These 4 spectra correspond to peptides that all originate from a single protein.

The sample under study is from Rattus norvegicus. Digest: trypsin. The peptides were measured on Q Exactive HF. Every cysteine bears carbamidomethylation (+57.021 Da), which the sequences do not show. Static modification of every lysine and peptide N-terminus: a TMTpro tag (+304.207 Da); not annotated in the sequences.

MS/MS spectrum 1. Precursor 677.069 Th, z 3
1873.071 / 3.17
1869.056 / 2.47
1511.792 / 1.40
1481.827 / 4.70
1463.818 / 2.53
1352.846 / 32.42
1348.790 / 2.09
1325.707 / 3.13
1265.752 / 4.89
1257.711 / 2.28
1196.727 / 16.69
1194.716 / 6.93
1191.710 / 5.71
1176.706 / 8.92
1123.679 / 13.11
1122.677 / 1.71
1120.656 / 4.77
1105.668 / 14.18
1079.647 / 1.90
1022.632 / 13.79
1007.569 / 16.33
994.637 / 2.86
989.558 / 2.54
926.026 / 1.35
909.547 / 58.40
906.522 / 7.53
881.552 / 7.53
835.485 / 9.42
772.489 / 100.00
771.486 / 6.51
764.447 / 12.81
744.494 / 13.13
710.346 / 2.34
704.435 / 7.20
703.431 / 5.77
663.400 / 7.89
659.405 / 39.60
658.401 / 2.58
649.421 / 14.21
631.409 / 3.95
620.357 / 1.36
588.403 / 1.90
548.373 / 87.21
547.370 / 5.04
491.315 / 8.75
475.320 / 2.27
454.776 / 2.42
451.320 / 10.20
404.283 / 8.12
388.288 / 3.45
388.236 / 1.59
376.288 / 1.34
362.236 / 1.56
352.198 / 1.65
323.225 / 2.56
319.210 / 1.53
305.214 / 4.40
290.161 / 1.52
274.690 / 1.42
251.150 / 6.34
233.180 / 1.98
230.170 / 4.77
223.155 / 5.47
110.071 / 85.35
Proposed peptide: VSPAIHITAATDPK (very strong)
Annotated peaks: 451.320 (y1 +K), 548.373 (y2 +P), 274.690 (y2++), 663.400 (y3 +D), 764.447 (y4 +T), 835.485 (y5 +A), 906.522 (y6 +A), 1007.569 (y7 +T), 1120.656 (y8 +I), 1257.711 (y9 +H), 404.283 (b1 +V), 491.315 (b2 +S), 659.405 (b4 +PA), 772.489 (b5 +I), 909.547 (b6 +H), 1022.632 (b7 +I), 1123.679 (b8 +T), 1194.716 (b9 +A), 1265.752 (b10 +A), 1481.827 (b12 +TD), 989.558 (y7-H2O), 620.357 (y9-H2O++), 1105.668 (b8-H2O), 1176.706 (b9-H2O), 1348.790 (b11-H2O), 1463.818 (b12-H2O), 376.288 (a1), 631.409 (a4), 744.494 (a5), 881.552 (a6), 994.637 (a7), 223.155 (internal IH-CO), 251.150 (internal IH), 352.198 (internal HIT), 110.071 (Imm-H), 305.214 (whole tag)

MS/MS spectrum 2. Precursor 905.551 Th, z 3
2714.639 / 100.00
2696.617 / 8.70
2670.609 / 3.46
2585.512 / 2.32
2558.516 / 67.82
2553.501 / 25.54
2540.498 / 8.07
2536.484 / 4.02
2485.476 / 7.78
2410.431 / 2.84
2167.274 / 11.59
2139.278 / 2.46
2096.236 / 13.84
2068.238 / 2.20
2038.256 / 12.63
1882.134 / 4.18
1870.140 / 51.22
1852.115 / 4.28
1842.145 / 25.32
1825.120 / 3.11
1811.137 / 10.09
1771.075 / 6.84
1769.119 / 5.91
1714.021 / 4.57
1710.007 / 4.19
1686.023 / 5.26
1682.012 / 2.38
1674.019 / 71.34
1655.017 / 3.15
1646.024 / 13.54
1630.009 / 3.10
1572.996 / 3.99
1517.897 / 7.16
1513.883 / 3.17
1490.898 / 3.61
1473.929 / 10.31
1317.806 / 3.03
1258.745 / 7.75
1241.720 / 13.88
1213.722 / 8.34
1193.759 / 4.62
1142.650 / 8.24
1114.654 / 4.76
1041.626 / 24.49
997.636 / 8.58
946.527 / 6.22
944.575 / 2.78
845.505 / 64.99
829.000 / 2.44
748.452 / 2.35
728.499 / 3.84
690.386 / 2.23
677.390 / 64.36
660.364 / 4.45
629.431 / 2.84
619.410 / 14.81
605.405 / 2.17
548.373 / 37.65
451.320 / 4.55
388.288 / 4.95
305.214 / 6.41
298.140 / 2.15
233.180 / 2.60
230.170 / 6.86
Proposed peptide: RTDPATPVVKPVPEAPK (very strong)
Annotated peaks: 451.320 (y1 +K), 548.373 (y2 +P), 619.410 (y3 +A), 748.452 (y4 +E), 845.505 (y5 +P), 944.575 (y6 +V), 1041.626 (y7 +P), 1473.929 (y8 +K), 1572.996 (y9 +V), 1769.119 (y11 +PV), 2038.256 (y14 +PAT), 677.390 (b3 +RTD), 946.527 (b6 +PAT), 1142.650 (b8 +PV), 1241.720 (b9 +V), 1674.019 (b10 +K), 1771.075 (b11 +P), 1870.140 (b12 +V), 2096.236 (b14 +PE), 2167.274 (b15 +A), 660.364 (b3-NH3), 829.000 (b10-NH3++), 1852.115 (b12-H2O), 1114.654 (a8), 1213.722 (a9), 1646.024 (a10), 1842.145 (a12), 2068.238 (a14), 2139.278 (a15), 2714.639 (parent), 298.140 (internal PEA), 629.431 (internal VKP), 728.499 (internal PVVK), 305.214 (whole tag)

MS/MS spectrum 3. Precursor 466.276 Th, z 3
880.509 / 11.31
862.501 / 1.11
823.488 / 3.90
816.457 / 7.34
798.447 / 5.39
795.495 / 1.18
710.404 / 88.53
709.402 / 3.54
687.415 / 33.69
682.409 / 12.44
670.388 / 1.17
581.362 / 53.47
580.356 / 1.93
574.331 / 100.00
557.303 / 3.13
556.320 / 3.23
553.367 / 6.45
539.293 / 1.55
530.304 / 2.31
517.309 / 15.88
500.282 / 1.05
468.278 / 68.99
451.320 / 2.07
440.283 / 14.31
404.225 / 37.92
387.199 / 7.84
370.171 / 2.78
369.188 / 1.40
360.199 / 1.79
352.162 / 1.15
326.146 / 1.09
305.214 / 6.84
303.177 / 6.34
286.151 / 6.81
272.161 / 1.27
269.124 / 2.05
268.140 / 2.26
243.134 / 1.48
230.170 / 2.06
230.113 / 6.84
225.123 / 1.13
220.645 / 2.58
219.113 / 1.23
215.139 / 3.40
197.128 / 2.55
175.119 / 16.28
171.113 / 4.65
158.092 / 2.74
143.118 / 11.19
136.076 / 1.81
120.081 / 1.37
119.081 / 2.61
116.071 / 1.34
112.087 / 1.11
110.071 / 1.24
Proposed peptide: YLELGITQR (very strong)
Annotated peaks: 175.119 (y1 +R), 303.177 (y2 +Q), 404.225 (y3 +T), 517.309 (y4 +I), 574.331 (y5 +G), 687.415 (y6 +L), 816.457 (y7 +E), 468.278 (b1 +Y), 581.362 (b2 +L), 710.404 (b3 +E), 823.488 (b4 +L), 880.509 (b5 +G), 158.092 (y1-NH3), 286.151 (y2-NH3), 387.199 (y3-NH3), 500.282 (y4-NH3), 556.320 (y5-H2O), 557.303 (y5-NH3), 670.388 (y6-NH3), 798.447 (y7-H2O), 862.501 (b5-H2O), 440.283 (a1), 553.367 (a2), 682.409 (a3), 795.495 (a4), 143.118 (internal LG-CO), 171.113 (internal LG), 197.128 (internal IT-H2O), 215.139 (internal IT), 225.123 (internal LE-H2O), 230.113 (internal TQ), 243.134 (internal LE), 272.161 (internal GIT), 112.087 (Imm-R-NH3), 136.076 (Imm-Y), 305.214 (whole tag)

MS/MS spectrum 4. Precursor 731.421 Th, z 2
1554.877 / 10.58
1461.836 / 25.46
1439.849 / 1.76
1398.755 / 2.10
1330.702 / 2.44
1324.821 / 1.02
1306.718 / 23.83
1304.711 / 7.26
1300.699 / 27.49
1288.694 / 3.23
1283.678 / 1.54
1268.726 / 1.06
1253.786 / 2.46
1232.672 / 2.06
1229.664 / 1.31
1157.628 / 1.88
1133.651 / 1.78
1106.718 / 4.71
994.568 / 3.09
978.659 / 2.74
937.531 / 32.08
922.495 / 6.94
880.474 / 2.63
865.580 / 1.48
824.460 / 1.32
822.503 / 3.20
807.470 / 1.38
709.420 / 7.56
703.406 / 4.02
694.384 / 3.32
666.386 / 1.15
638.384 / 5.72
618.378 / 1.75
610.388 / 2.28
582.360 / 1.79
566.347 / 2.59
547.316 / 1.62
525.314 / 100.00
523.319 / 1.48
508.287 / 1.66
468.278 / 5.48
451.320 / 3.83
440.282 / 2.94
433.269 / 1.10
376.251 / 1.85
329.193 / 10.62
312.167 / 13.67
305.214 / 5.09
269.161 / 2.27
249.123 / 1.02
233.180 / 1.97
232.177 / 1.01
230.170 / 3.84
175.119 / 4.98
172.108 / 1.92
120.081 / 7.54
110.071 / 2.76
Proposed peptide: YGLALDPVPGR (very strong)
Annotated peaks: 175.119 (y1 +R), 329.193 (y3 +PG), 525.314 (y5 +PV), 824.460 (y8 +ALD), 994.568 (y10 +GL), 468.278 (b1 +Y), 638.384 (b3 +GL), 709.420 (b4 +A), 822.503 (b5 +L), 937.531 (b6 +D), 1133.651 (b8 +PV), 312.167 (y3-NH3), 508.287 (y5-NH3), 440.282 (a1), 610.388 (a3), 1461.836 (parent), 305.214 (whole tag)

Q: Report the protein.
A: Protein bassoon (Bsn, O88778).